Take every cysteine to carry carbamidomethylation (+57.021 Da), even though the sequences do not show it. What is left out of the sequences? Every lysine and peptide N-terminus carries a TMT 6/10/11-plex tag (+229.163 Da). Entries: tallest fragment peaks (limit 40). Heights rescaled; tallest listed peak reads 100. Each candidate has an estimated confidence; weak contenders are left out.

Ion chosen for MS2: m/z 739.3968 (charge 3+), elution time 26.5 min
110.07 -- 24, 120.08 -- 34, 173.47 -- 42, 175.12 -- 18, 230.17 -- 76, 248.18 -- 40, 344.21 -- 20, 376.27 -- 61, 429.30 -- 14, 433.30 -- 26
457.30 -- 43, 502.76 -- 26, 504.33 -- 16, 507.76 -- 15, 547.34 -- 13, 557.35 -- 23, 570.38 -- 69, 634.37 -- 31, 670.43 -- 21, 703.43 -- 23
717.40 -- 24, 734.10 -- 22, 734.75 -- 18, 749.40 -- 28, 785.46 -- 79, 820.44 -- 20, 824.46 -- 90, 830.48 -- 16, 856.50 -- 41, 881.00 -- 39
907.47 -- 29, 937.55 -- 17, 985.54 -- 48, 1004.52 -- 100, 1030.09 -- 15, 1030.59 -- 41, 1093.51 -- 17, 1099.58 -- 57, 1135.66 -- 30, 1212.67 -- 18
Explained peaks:
230.17 → tag ion
376.27 → y1
433.30 → y2
502.76 → y8^2+
547.34 → y3
557.35 → b3
634.37 → y4
670.43 → b4
749.40 → y5
785.46 → b5
820.44 → y6
856.50 → b6
907.47 → y7
985.54 → b7
1004.52 → y8
1099.58 → b8
1212.67 → b9
Best match: IDVLDAENLPSADSNGK (prob. 99%)
PTMs: only the fixed ones; Molecular formula: C89[13C]8H160N22[15N]2O34; Mass error: -2.4 ppm; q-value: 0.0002; From protein: Putative lipid-binding protein (CTHT_0056130, G0SC68); Location: 1099-1115; Taxon: Chaetomium thermophilum; Neutral mass: 2215.169 Da; Order not fixed by the main ion series: I1-V3

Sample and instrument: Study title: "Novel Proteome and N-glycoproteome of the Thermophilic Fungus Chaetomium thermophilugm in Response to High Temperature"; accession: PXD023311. Sampled organism(s): Thermochaetoides thermophila. Conditions of this sample: strain: CGMCC 3.17990; material: mycelium; medium: CCM medium; time: 3 days growth; temperature: 30, 50 and 55 °C mixed in one TMT set; fraction: 9. Proteins were proteolysed with trypsin. Measured on Q Exactive Plus (HCD).